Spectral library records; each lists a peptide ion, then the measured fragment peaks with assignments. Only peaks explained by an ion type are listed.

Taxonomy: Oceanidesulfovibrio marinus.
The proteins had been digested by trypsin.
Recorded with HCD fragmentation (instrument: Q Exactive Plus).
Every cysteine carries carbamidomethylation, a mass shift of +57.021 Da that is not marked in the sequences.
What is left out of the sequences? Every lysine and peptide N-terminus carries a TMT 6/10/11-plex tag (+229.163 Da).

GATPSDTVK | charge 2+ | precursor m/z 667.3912
BEGIN PEAKS
230.170 1.000 whole tag
287.191 0.208 b1
330.234 0.153 a2
357.176 0.129 int. ATPS
358.228 0.523 b2
376.274 0.990 y1
431.280 0.189 a3
459.275 0.961 b3
475.342 0.164 y2
576.390 0.973 y3
658.385 0.359 parent-H2O++
758.387 0.752 b6
859.434 0.122 b7
875.502 0.833 y6
958.501 0.169 b8
END PEAKS
How sure: 0.99

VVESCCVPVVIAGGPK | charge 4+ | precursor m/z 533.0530
BEGIN PEAKS
102.055 0.061 immonium E
133.043 0.499 immonium C(cam)
155.081 0.043 int. GP
169.133 0.565 int. VP-CO
185.128 0.041 int. IA
185.165 0.090 int. VI-CO
197.128 0.978 int. VP
213.160 0.080 int. VI
230.170 0.167 whole tag
237.168 0.838 y2++
265.678 0.132 y3++
296.196 0.887 int. VPV
329.238 0.117 b1
376.275 0.438 y1
409.280 0.175 int. PVVI
428.306 0.251 b2
473.328 0.637 y2
480.317 0.114 int. PVVIA
530.350 0.317 y3
557.349 0.499 b3
587.371 1.000 y4
626.370 0.125 b4-H2O
644.381 0.221 b4
658.408 0.750 y5
771.492 0.341 y6
776.417 0.043 a5
804.413 0.127 b5
870.561 0.153 y7
964.442 0.162 b6
1063.511 0.193 b7
END PEAKS
How sure: 0.99

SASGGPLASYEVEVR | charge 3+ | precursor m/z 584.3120
BEGIN PEAKS
102.055 0.032 immonium E
136.076 0.190 immonium Y
158.092 0.032 y1-NH3
159.076 0.039 int. AS
175.119 0.204 y1
223.107 0.080 int. SY-CO
230.170 0.145 whole tag
251.102 0.039 int. SY
274.187 0.189 y2
293.112 0.029 int. YE
380.145 0.031 int. SYE
403.229 0.053 y3
502.298 0.141 y4
532.292 0.043 b4
561.317 0.033 a5
571.301 0.041 b5-H2O
589.314 1.000 b5
631.341 0.183 y5
771.455 0.042 a7
794.404 0.138 y6
799.451 0.112 b7
870.488 0.032 b8
881.435 0.302 y7
934.461 0.054 y8-H2O
939.509 0.041 b9-H2O
952.473 0.167 y8
1065.550 0.028 y9
END PEAKS
How sure: 0.99

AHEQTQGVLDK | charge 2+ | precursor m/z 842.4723
BEGIN PEAKS
110.071 0.028 immonium H
230.169 0.437 whole tag
267.108 0.028 int. HE
273.211 0.075 a1
301.206 0.264 b1
376.274 1.000 y1
410.270 0.057 a2
438.265 0.243 b2
491.301 0.170 y2
539.312 0.030 a3
567.307 0.258 b3
604.385 0.167 y3
683.367 0.024 y10-H2O++
692.373 0.198 y10++
695.365 0.154 b4
703.451 0.046 y4
760.475 0.178 y5
778.400 0.024 b5-H2O
796.415 0.081 b5
833.468 0.233 parent-H2O++
833.966 0.260 parent-NH3++
871.510 0.031 y6-NH3
888.537 0.064 y6
896.477 0.019 a6
924.473 0.102 b6
981.499 0.042 b7
989.580 0.133 y7
1052.568 0.028 a8
1080.562 0.107 b8
1100.619 0.029 y8-NH3
1117.640 0.136 y8
1193.646 0.071 b9
1228.664 0.020 y9-H2O
1246.680 0.116 y9
1308.672 0.362 b10
1383.741 0.096 y10
END PEAKS
How sure: 0.99